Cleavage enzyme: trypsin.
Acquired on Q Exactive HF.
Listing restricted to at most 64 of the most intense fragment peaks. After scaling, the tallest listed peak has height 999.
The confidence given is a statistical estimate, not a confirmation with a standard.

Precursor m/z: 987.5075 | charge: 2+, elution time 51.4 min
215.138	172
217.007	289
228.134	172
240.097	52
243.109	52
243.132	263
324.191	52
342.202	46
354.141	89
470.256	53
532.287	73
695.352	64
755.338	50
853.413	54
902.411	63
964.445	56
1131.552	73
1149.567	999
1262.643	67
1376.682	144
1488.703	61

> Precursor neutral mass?
1973.000 Da, from (m/z − 1.00728) × 2.

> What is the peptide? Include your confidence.
* EIVQQNLPAQGTYHFTK [0.99]

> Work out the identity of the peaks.
532.29 y4+; 695.35 y5+; 853.41 y7+; 1149.57 y10+; 1262.64 y11+; 1376.68 y12+; 243.13 b2+; 342.20 b3+; 470.26 b4+; 964.45 y8-NH3+; 1131.55 y10-H2O+; 324.19 b3-H2O+; 215.14 a2+; 228.13 int(VQ); 243.11 int(QN)

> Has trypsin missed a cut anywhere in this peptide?
None present.